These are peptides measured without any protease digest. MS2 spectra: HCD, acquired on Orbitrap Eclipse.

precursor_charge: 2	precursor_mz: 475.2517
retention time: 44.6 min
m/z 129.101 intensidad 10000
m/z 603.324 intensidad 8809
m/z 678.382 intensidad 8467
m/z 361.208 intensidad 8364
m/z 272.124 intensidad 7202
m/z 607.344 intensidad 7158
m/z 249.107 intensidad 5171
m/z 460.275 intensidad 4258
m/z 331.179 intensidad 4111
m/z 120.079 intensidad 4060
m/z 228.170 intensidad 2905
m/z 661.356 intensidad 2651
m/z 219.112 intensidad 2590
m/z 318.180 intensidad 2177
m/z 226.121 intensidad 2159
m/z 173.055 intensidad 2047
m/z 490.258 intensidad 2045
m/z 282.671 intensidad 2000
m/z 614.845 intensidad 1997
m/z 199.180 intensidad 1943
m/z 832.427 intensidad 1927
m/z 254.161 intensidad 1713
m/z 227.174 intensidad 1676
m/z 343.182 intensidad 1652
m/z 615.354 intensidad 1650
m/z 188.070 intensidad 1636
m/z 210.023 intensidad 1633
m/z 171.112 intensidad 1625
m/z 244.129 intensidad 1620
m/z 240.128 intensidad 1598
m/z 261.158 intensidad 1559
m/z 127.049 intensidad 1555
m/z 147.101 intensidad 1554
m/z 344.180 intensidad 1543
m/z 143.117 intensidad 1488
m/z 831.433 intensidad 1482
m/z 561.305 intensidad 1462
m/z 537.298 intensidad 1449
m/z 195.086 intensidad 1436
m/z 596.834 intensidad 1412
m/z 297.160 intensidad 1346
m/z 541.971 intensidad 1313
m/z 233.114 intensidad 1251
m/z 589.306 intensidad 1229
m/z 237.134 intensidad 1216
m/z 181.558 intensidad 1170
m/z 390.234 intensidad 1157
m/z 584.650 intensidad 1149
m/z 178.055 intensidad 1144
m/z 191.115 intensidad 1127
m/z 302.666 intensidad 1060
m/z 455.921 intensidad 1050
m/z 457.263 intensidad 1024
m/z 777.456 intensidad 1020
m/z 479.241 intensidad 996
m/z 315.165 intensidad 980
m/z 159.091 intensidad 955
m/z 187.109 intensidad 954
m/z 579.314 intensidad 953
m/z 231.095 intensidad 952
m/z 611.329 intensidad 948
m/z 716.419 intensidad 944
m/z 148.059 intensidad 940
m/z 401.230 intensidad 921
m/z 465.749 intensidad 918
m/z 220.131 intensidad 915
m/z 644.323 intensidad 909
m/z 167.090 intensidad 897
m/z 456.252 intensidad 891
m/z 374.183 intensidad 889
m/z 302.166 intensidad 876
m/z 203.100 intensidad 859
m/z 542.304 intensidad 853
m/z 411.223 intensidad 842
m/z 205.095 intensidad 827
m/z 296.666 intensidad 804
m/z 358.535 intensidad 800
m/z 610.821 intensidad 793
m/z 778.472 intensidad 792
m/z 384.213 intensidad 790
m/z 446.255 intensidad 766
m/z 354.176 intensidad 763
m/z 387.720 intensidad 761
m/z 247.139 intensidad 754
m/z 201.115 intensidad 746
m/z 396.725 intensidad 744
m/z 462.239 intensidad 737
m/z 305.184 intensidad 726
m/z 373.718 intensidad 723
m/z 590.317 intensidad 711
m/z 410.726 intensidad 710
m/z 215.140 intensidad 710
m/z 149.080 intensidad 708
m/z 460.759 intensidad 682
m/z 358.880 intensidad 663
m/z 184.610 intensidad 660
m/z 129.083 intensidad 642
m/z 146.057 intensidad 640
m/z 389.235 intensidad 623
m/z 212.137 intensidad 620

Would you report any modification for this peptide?
The answer is no.

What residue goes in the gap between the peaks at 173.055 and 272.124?
The two peaks differ by 99.069; this matches valine (V), residue mass 99.068.

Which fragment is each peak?
233.114 is y2; 361.208 is y3; 460.275 is y4; 607.344 is y5; 678.382 is y6; 777.456 is y7; 389.235 is y7++; 173.055 is b2; 272.124 is b3; 589.306 is b6; 832.427 is b8; 344.180 is y3-NH3; 590.317 is y5-NH3; 661.356 is y6-NH3; 331.179 is y6-NH3++; 244.129 is a3; 561.305 is a6; 318.180 is VAF internal; 120.079 is imm(F)

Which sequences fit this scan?
- GDVAFVKDV (prob. 0.99)